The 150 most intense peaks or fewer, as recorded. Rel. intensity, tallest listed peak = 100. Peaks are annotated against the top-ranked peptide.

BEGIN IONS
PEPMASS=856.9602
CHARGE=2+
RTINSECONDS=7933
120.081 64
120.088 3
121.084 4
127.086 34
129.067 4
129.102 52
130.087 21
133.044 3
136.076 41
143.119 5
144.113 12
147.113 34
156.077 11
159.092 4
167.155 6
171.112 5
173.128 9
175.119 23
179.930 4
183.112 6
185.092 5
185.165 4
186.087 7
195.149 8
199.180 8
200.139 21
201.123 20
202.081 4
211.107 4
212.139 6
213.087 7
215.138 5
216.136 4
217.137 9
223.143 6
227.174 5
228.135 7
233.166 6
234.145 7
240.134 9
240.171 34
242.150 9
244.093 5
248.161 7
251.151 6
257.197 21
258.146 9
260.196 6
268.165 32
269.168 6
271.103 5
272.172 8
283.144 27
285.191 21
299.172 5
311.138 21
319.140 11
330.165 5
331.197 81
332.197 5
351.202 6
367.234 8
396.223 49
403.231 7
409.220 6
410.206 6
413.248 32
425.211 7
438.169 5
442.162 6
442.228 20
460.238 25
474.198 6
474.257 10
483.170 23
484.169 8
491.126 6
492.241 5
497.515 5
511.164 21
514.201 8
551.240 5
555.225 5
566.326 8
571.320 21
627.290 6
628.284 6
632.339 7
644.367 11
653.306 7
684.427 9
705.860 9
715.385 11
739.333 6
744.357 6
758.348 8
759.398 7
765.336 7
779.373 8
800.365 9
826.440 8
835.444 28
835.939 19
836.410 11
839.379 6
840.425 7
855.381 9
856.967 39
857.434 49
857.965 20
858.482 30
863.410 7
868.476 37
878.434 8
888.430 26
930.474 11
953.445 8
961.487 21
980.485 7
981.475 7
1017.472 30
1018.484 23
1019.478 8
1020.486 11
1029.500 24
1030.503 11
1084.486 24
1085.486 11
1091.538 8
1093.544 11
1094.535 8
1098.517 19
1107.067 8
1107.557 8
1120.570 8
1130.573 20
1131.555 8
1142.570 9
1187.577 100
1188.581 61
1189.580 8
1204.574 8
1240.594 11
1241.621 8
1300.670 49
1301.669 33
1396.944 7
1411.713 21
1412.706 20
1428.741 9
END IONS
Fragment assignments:
147.11: y1
234.15: y2
331.20: y3
460.24: y4
644.37: y6
759.40: y7
888.43: y8
1017.47: y9
1130.57: y10
1187.58: y11
1300.67: y12
1428.74: y13
285.19: b2
413.25: b3
129.10: y1-18
130.09: y1-17
216.14: y2-18
442.23: y4-18
1411.71: y13-17
705.86: y13-18^2+
268.17: b2-17
396.22: b3-17
566.33: b5-17
144.11: a1
257.20: a2
299.17: int QLG
269.17: b2-17 iso1
332.20: y3 iso1
1188.58: y11 iso1
1189.58: y11 iso2
1301.67: y12 iso1
1412.71: y13-17 iso1
ID: [Carbamyl]-KLQLGIEEDLAEPSK
Assignment confidence: strong
Other contenders: K[Carbamyl]LQLGIEEDLAEPSK, very weak
Modifications: carbamylation on the N-terminus; Formula: C74H125N19O27; Mass error: +3.9 ppm; Intensity explained: 38%; Bond coverage: 12 of 14; Protein: Ubiquitin carboxyl-terminal hydrolase 48 (USP48, Q86UV5); Location: 381-395; Organism: Homo sapiens; Precursor neutral mass: 1711.906 Da

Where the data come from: Species sampled: Homo sapiens. Sample details: strain: LoVo. Digest: trypsin. Fragmentation used: HCD.